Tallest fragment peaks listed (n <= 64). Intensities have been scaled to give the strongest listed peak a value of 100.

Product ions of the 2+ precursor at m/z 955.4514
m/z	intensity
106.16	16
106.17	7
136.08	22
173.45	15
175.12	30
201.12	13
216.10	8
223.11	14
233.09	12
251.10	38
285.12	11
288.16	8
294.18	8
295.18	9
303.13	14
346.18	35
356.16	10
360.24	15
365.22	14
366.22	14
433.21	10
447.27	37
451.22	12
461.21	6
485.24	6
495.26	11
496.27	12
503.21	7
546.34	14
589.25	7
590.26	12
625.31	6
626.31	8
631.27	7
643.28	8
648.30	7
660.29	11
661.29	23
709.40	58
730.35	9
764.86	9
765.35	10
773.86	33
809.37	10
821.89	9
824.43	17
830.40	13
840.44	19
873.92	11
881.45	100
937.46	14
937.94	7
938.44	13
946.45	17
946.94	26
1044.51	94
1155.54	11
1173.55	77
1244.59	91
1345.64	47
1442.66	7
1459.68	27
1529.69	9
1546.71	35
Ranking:
- YSISNTAEYGDYVSGKR (0.99)
Modified residues: none
Molecular formula: C83H124N22O30
Precursor error: +1.5 ppm
Matched intensity: 78%
Backbone bonds with an ion: 15 of 16
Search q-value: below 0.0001
From protein: Ketol-acid reductoisomerase (NADP(+)) (ilvC, A0AA86AKT8)
Protein's organism: Sulfurospirillum multivorans
Measured neutral mass: 1908.888 Da
What each peak is: y8 881.45 | y9 1044.51 | y11 1244.59 | y10 1173.55 | y6 709.40 | y12 1345.64 | b2 251.10 | y4 447.27 | y14 1546.71 | b3-H2O 346.18 | y14^2 773.86 | y1 175.12 | y13 1459.68 | p-NH3^2 946.94 | immonium Y 136.08 | p-H2O^2 946.45 | y7 824.43 | y3 360.24 | a2 223.11 | internal SNT 303.13 | y5 546.34 | y15^2 830.40 | internal SI 201.12 | b2-H2O 233.09 | b4 451.22 | y10-H2O 1155.54 | internal SNT-H2O 285.12 | y16^2 873.92 | y14-NH3^2 765.35 | b4-H2O 433.21 | y15-NH3^2 821.89 | y13^2 730.35 | y14-H2O^2 764.86 | y14-NH3 1529.69 | internal SIS 288.16 | internal NT 216.10 | y13-NH3 1442.66 | b6-H2O 648.30

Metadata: Species in the dataset: Sulfurospirillum multivorans and Sulfurospirillum cavolei NBRC 109482. Proteolysis: trypsin. Instrument: Orbitrap Fusion, HCD.